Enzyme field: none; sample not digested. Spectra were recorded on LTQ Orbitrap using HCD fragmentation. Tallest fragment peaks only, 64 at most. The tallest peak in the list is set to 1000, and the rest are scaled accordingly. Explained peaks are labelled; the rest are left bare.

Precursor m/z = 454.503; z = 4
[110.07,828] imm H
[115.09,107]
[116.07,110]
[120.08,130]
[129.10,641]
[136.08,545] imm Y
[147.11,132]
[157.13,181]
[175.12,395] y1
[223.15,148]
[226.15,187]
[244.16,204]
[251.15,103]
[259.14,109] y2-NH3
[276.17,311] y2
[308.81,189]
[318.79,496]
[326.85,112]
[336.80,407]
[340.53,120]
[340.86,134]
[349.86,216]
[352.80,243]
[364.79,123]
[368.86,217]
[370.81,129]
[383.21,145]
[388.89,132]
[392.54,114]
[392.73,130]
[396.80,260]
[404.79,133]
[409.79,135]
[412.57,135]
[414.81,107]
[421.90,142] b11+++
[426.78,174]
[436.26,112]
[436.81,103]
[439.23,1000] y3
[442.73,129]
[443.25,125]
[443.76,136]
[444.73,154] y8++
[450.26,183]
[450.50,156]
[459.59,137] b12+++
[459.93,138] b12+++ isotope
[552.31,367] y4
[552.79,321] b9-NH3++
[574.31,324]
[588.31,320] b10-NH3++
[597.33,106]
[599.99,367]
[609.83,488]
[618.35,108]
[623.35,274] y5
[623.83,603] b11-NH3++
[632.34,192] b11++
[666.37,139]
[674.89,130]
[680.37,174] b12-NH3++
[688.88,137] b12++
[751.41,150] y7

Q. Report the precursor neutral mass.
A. Evaluating 4 × (m/z − 1.00728) gives 1813.983 Da.

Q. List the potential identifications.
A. [Gln->pyro-Glu]-QARYRLRHGAALYTR
Conf.: 99%

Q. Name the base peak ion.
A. m/z 439.23 is identified as y3, representing the last 3 residues (YTR), charge 1+.

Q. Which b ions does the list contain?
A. b11 and b12.

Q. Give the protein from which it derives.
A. Calsyntenin-3 (CLSTN3, Q9BQT9), residues 762 to 776.